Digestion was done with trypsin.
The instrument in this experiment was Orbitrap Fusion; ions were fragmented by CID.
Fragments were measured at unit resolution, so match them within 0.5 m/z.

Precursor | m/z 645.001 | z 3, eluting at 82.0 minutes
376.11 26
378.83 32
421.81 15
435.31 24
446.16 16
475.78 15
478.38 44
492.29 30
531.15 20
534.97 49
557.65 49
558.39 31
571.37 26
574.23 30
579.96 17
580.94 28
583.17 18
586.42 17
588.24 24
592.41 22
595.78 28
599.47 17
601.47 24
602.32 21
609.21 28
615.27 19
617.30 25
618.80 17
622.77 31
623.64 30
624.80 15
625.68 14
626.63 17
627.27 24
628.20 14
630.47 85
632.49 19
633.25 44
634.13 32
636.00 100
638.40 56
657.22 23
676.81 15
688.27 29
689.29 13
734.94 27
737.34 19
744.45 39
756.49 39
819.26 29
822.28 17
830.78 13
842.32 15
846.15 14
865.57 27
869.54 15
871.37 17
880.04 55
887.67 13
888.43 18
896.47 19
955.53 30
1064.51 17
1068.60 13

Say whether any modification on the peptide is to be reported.
Yes, it carries a TMT 6/10/11-plex tag on the N-terminus.

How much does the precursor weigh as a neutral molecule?
A neutral mass of 1931.981 Da follows from (m/z − 1.00728) × 3.

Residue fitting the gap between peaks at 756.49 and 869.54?
Difference 113.05, in line with leucine or isoleucine (L/I) (residue mass 113.08).

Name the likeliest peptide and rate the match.
(tmt)-GAGEIVLNMMNQDGVR 99%

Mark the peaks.
880.04 [b15++], 557.65 [b9++], 756.49 [b6], 744.45 [b12++], 574.23 [y5], 492.29 [b8++], 819.26 [y7], 688.27 [y6], 657.22 [b5], 1064.51 [y9], 446.16 [y4], 475.78 [y8++], 869.54 [b7], 689.29 [y6 iso1]